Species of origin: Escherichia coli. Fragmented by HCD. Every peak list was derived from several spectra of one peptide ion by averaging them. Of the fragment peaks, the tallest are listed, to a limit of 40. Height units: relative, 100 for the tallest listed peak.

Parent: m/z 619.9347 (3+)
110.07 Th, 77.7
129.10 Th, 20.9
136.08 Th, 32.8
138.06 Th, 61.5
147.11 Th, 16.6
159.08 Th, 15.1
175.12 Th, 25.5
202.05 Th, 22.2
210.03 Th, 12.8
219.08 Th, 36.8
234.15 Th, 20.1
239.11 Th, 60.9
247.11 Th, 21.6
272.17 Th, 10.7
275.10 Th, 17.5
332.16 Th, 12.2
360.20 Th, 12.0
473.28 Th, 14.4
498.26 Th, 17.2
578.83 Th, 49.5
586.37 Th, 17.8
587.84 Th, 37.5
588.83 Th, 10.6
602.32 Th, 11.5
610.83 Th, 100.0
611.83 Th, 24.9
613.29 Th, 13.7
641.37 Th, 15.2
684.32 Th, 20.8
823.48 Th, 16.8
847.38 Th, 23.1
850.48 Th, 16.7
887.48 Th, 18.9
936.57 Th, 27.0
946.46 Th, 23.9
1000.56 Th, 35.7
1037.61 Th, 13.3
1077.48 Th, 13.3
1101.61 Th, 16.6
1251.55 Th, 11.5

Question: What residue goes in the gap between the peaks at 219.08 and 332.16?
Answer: The gap comes to 113.08. The residue that fits is leucine or isoleucine (L/I), residue mass 113.08.

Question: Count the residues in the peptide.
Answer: 16 amino acid residues.

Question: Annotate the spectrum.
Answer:
- 175.12: y1 +R
- 498.26: y3 +WH
- 613.29: y4 +D
- 684.32: y5 +A
- 847.38: y6 +Y
- 1077.48: y8 +TE
- 1251.55: y10 +SS
- 219.08: b2 +AM[+15.9949]
- 332.16: b3 +L
- 110.07: H immonium
- 136.08: Y immonium

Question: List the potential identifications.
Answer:
- AM[+15.9949]LAGM[+15.9949]SSTEYADWHR | 99%

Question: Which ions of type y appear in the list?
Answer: y1, y3, y4, y5, y6, y8 and y10.

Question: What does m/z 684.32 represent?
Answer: The signal at m/z 684.32 corresponds to y5, namely the last 5 residues (ADWHR), charge 1+.

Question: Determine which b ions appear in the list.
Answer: b2 and b3.